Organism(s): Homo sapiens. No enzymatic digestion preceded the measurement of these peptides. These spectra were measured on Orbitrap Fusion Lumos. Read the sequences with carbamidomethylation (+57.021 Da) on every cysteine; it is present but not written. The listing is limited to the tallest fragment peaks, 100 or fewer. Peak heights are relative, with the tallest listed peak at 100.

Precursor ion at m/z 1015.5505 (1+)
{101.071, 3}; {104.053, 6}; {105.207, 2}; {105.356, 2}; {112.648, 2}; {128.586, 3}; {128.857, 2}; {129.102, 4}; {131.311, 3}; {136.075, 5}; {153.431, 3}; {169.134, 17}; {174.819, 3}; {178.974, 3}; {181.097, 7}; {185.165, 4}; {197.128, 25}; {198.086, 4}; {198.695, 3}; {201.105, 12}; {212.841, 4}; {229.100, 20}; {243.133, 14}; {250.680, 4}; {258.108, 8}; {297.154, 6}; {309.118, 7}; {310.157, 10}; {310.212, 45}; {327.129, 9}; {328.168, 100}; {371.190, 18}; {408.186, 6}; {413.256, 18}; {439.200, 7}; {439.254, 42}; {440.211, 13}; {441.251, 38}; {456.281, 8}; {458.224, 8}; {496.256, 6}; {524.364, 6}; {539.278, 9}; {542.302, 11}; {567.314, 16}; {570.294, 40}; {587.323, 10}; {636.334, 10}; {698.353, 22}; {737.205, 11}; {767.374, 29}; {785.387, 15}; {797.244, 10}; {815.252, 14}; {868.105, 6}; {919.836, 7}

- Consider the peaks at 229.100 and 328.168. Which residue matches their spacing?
  The gap comes to 99.068. The residue that fits is valine (V), residue mass 99.068.

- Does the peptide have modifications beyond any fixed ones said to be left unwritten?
  No, nothing to report.

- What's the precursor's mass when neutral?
  1014.543 Da, where the mass equals 1 times (m/z − 1.00728).

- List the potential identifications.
  MPVLEQSVL
Probability: 0.99

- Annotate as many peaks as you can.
  immonium Q 101.071; immonium M 104.053; a2 201.105; b2 229.100; PVL internal 310.212; b3 328.168; LEQ internal 371.190; a4 413.256; PVLE internal 439.254; b4 441.251; LEQS internal 458.224; a5 542.302; PVLEQ internal 567.314; b5 570.294; b6 698.353; b7-H2O 767.374; b7 785.387

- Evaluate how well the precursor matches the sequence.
  The calculated value is m/z 1015.5492, and the resulting error is +1.2 ppm.

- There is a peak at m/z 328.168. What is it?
  The ion b3 gives the peak at m/z 328.168; it corresponds to the first 3 residues (MPV), charge 1+.

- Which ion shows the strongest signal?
  The ion b3 gives the peak at m/z 328.168; it corresponds to the first 3 residues (MPV), charge 1+.